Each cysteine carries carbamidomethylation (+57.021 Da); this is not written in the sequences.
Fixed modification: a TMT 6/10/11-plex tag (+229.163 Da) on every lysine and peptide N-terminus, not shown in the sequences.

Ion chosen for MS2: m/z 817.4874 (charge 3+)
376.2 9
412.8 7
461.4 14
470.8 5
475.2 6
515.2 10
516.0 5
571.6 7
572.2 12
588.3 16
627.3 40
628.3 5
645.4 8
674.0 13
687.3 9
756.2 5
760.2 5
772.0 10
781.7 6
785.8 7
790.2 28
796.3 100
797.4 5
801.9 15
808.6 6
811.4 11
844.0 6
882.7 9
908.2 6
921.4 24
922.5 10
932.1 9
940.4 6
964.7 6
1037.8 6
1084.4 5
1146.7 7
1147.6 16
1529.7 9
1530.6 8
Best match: IAKEEIFGP[Oxidation]VQQIM[Oxidation]K
Assignment confidence: favoured
Observed mass: 2449.440 Da
Interpreted peaks: 376.2 -> y1, 515.2 -> b5^2+, 572.2 -> b6^2+ or y8-H2O^2+, 645.4 -> b7^2+, 674.0 -> b8^2+, 844.0 -> b11^2+, 882.7 -> b4-H2O, 908.2 -> b12^2+, 964.7 -> b13^2+

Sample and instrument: The biological material was derived from Homo sapiens. Proteomes of 54 non-small cell lung cancer cell lines, classed by measured migration speed, were profiled to find genes whose expression differs between fast- and slow-migrating cells. Cell lines were multiplexed with TMT10plex together with a pooled reference, and each plex was fractionated before LC-MS. The sample: material: cultured cells (cell lysate); medium: RPMI with 10% FBS. The enzyme used for digestion was trypsin. Acquired on Orbitrap Fusion Lumos with CID. Fragment masses are of low resolution, good to about 0.5 m/z.